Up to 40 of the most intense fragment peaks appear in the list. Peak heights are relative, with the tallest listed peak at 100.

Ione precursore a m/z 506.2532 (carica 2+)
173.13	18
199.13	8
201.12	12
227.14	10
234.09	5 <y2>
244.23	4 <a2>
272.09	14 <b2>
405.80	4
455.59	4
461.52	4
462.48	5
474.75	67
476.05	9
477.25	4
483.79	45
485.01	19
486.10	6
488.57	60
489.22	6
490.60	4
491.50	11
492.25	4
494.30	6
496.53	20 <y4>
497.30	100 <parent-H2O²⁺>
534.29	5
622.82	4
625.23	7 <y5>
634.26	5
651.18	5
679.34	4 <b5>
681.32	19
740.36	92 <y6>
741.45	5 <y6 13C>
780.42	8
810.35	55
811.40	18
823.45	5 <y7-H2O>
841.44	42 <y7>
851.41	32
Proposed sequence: (+57.02)-LTDEYVSK, toss-up
Observed mass: 1010.492 Da

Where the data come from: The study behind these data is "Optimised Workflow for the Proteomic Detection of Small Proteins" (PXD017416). Taxonomy: Bacillus subtilis subsp. subtilis str. 168. Recorded for this sample: strain: 168 trp+; material: cells; extract: Lys-C digest; method: LTQ Orbitrap Elite, CID. The data were collected using CID fragmentation. Fragment masses are of low resolution, good to about 0.5 m/z.